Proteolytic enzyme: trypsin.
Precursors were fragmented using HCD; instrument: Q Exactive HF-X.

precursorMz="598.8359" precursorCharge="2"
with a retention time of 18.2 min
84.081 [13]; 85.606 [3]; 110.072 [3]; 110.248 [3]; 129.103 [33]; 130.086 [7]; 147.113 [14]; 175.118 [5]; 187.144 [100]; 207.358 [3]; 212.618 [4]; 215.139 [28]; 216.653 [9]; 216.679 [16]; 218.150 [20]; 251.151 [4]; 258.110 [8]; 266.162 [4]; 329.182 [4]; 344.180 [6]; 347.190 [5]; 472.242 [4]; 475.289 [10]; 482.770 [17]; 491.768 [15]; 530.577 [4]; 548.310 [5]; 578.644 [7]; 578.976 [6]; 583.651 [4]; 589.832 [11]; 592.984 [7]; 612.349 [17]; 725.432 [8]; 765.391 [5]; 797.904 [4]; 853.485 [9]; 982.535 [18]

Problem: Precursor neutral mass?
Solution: Subtract 1.00728 from the m/z and multiply the result by 2: 1195.657 Da.

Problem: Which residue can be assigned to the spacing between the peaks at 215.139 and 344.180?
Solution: A gap of 129.041 fits glutamate (E), residue mass 129.043.

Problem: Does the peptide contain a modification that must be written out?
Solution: No.

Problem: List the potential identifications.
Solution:
* TIEQIHKEAK (99%)

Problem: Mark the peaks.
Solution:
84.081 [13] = immonium K-NH3; 85.606 [3] = ?; 110.072 [3] = immonium H; 110.248 [3] = ?; 129.103 [33] = y1-H2O; 130.086 [7] = y1-NH3; 147.113 [14] = y1; 175.118 [5] = ?; 187.144 [100] = a2; 207.358 [3] = ?; 212.618 [4] = ?; 215.139 [28] = b2; 216.653 [9] = ?; 216.679 [16] = ?; 218.150 [20] = y2; 251.151 [4] = int IH; 258.110 [8] = int EQ; 266.162 [4] = int HK; 329.182 [4] = y3-H2O; 344.180 [6] = b3; 347.190 [5] = y3; 472.242 [4] = b4; 475.289 [10] = y4; 482.770 [17] = y8-H2O^2; 491.768 [15] = y8^2; 530.577 [4] = ?; 548.310 [5] = y9^2; 578.644 [7] = ?; 578.976 [6] = ?; 583.651 [4] = ?; 589.832 [11] = p-H2O^2; 592.984 [7] = ?; 612.349 [17] = y5; 725.432 [8] = y6; 765.391 [5] = ?; 797.904 [4] = ?; 853.485 [9] = y7; 982.535 [18] = y8

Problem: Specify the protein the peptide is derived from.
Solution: Eukaryotic translation initiation factor 4 gamma 3 (Eif4g3, Q80XI3), residues 990 to 999.

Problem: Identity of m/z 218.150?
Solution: At m/z 218.150 the ion is y2, which denotes the last 2 residues (AK), charge 1+.

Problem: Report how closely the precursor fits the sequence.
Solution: Using the theoretical m/z of 598.8353, one obtains an error of +1.0 ppm.

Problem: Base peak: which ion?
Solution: The peak at m/z 187.144 comes from a2, that is, the first 2 residues (TI), charge 1+, minus CO.